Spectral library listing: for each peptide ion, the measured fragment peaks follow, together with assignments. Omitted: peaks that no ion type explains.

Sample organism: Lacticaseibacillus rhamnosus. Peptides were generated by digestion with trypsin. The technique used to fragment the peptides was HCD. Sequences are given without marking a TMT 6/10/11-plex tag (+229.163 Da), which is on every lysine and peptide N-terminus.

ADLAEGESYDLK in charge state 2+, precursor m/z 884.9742
230.170: 67 [whole tag];
273.212: 8 [a1];
301.207: 13 [b1];
376.276: 43 [y1];
416.234: 99 [b2];
489.360: 100 [y2];
501.323: 8 [a3];
529.317: 31 [b3];
600.356: 36 [b4];
604.387: 14 [y3];
729.395: 36 [b5];
786.419: 9 [b6];
854.482: 30 [y5];
875.965: 24 [parent-H2O(2+)];
915.464: 27 [b7];
983.529: 10 [y6];
1002.495: 16 [b8];
1040.546: 33 [y7];
1169.592: 19 [y8];
1240.625: 27 [y9];
1280.584: 65 [b10];
1353.710: 33 [y10];
1393.678: 10 [b11];
1468.731: 14 [y11]
Match confidence: confident, 99%

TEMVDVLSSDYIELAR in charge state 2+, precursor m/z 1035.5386
136.076: 17 [imm Y];
175.119: 46 [y1];
230.171: 47 [whole tag];
331.218: 33 [b1];
359.241: 37 [y3];
460.261: 60 [b2];
591.301: 53 [b3];
690.370: 21 [b4];
764.431: 65 [y6];
805.397: 100 [b5];
904.465: 45 [b6];
966.493: 12 [y8];
1017.546: 25 [b7];
1026.530: 27 [parent-H2O(2+)];
1053.527: 22 [y9];
1166.605: 27 [y10];
1265.675: 50 [y11];
1306.641: 49 [b10];
1380.698: 37 [y12];
1479.765: 14 [y13];
1480.772: 17 [y13 M+1];
1610.803: 13 [y14];
1611.806: 18 [y14 M+1]
Match confidence: confident, 99%

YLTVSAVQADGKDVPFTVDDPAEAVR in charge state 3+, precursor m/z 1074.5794
175.119: 10 [y1];
230.170: 14 [whole tag];
345.225: 6 [y3];
393.233: 14 [b1];
506.318: 11 [b2];
530.313: 4 [int(DGK)];
607.365: 9 [b3];
642.357: 100 [y6];
706.435: 9 [b4];
757.384: 14 [y7];
793.467: 6 [b5];
846.493: 7 [b12(2+)];
864.503: 6 [b6];
904.004: 32 [b13(2+)];
953.538: 21 [b14(2+)];
963.571: 7 [b7];
973.016: 21 [y16(2+)];
1068.906: 9 [parent-NH3(3+)];
1091.632: 4 [b8];
1233.168: 6 [b19(2+)];
1233.671: 10 [b19(2+) M+1];
1258.643: 4 [y22(2+)];
1259.145: 7 [y22(2+) M+1];
1277.692: 12 [b10];
1282.180: 3 [b20-NH3(2+)];
1290.684: 26 [b20(2+)];
1316.648: 17 [y12];
1415.254: 3 [y25(2+)]
Match confidence: confident, 99%

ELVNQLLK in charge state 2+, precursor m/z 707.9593
230.170: 100 [whole tag];
331.218: 22 [a1];
359.213: 67 [b1];
376.276: 72 [y1];
472.298: 41 [b2];
489.362: 27 [y2];
571.367: 30 [b3];
602.444: 31 [y3];
685.406: 19 [b4];
699.446: 44 [parent-NH3(2+)];
813.469: 31 [b5];
844.548: 45 [y5];
926.547: 26 [b6];
943.614: 33 [y6];
1039.634: 29 [b7];
1056.694: 29 [y7]
Match confidence: confident, 99%